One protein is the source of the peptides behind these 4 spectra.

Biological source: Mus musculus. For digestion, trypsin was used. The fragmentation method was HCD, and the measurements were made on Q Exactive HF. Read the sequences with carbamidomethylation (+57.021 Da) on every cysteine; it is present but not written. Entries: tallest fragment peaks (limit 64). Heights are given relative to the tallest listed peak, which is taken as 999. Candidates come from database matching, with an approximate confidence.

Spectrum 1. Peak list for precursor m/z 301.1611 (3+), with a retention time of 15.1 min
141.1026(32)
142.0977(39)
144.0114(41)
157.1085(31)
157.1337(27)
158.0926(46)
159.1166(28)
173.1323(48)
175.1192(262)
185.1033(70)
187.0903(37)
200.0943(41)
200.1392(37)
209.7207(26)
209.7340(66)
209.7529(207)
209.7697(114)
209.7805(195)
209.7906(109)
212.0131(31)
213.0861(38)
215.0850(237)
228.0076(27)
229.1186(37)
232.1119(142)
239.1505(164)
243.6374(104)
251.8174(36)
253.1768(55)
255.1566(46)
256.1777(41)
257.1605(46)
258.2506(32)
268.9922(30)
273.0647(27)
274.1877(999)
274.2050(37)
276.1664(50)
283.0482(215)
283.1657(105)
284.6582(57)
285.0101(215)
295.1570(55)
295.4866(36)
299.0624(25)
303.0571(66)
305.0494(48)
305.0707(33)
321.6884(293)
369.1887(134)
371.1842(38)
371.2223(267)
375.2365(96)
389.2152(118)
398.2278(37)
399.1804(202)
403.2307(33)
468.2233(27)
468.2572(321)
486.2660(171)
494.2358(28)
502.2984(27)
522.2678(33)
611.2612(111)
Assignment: CVRPDVR
Conf.: almost certain, 99%
Competing matches: none
Annotated peaks: 157.11 is y1-H2O; 158.09 is y1-NH3; 175.12 is y1; 200.09 is b3-NH3^2; 213.09 is internal PD; 232.11 is a2; 243.64 is y4^2; 256.18 is y2-H2O; 257.16 is y2-NH3; 274.19 is y2; 295.16 is precursor-H2O^3; 295.49 is precursor-NH3^3; 321.69 is y5^2; 369.19 is internal RPD; 371.22 is y6^2; 389.22 is y3; 399.18 is b3-NH3; 468.26 is y4-H2O; 486.27 is y4; 611.26 is b5-NH3

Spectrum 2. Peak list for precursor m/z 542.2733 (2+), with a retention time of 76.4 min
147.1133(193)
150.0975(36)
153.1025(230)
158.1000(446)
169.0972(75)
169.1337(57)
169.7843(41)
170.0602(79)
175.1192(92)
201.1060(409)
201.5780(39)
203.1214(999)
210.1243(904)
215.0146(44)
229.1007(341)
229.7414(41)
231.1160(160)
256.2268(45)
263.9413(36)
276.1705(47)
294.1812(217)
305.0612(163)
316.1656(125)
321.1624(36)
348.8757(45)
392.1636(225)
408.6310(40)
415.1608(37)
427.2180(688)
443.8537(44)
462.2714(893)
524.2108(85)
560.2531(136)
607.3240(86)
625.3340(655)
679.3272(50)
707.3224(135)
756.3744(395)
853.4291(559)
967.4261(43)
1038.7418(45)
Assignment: MVPMYPAFK
Conf.: almost certain, 99%
Competing matches: none
Annotated peaks: 147.11 is y1; 169.10 is internal PA; 201.11 is internal PM-CO; 203.12 is a2; 229.10 is internal PM; 231.12 is b2; 276.17 is y2-H2O; 294.18 is y2; 316.17 is internal PAF; 392.16 is internal PMY; 427.22 is y7^2; 462.27 is y4; 560.25 is internal PMYPA; 625.33 is y5; 707.32 is internal PMYPAF; 756.37 is y6; 853.43 is y7

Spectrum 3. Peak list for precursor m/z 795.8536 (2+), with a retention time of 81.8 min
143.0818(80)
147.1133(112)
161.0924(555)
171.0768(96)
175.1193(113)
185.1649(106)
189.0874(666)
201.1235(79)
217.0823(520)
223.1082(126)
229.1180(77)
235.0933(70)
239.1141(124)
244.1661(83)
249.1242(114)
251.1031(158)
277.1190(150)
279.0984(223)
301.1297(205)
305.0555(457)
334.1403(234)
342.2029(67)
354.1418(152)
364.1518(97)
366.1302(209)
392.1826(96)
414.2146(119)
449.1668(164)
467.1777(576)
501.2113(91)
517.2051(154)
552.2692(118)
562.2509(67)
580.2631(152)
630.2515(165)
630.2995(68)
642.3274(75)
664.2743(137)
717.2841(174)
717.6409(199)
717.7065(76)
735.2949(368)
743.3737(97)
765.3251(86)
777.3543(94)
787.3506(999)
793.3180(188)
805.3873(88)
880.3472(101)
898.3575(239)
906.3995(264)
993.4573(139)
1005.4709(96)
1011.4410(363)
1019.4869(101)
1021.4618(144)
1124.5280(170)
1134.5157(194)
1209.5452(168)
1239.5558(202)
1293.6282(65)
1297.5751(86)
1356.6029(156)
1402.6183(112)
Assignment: TSYDILYHTDFES
Conf.: almost certain, 99%
Competing matches: none
Annotated peaks: 161.09 is a2; 171.08 is b2-H2O; 189.09 is b2; 201.12 is internal DI-CO; 217.08 is y2-H2O; 223.11 is internal SY-CO; 229.12 is internal DI; 235.09 is y2; 239.11 is internal HT; 249.12 is internal FE-CO; 251.10 is internal SY; 277.12 is internal FE; 279.10 is internal YD; 301.13 is internal YH; 334.14 is b3-H2O; 342.20 is internal DIL; 354.14 is internal HTD; 364.15 is y3-H2O; 366.13 is internal SYD; 392.18 is internal YDI; 414.21 is internal LYH; 449.17 is b4-H2O; 467.18 is b4; 501.21 is internal HTDF; 517.21 is internal YHTD; 552.27 is a5; 562.25 is b5-H2O; 580.26 is b5; 717.28 is y6-H2O; 735.29 is y6; 880.35 is y7-H2O; 898.36 is y7; 1011.44 is y8; 1124.53 is y9; 1209.55 is b10; 1239.56 is y10; 1356.60 is b11; 1402.62 is y11

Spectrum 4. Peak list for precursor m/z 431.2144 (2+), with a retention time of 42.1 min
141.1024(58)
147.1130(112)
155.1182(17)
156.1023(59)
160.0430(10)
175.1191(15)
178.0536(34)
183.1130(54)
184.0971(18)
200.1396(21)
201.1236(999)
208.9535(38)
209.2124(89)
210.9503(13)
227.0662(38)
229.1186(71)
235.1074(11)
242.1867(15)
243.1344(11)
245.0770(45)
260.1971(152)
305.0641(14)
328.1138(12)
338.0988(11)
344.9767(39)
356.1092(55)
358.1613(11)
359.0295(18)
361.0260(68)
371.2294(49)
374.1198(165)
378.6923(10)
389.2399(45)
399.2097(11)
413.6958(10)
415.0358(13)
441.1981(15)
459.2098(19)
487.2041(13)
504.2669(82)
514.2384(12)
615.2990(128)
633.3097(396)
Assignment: DIEDEIK
Conf.: almost certain, 98%
Competing matches: none
Annotated peaks: 147.11 is y1; 201.12 is a2; 227.07 is internal ED-H2O; 229.12 is b2; 242.19 is y2-H2O; 243.13 is internal IE; 245.08 is internal ED; 260.20 is y2; 356.11 is internal EDE-H2O; 358.16 is b3; 371.23 is y3-H2O; 374.12 is internal EDE; 389.24 is y3; 487.20 is internal IEDE; 504.27 is y4; 615.30 is y5-H2O; 633.31 is y5

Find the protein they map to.
Autotaxin (Enpp2, Q9R1E6).

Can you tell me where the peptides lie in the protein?
TSYDILYHTDFES (607-619), CVRPDVR (651-657), MVPMYPAFK (701-709), DIEDEIK (747-753).

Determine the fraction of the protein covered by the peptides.
covered=36; length=862 residues; coverage=4%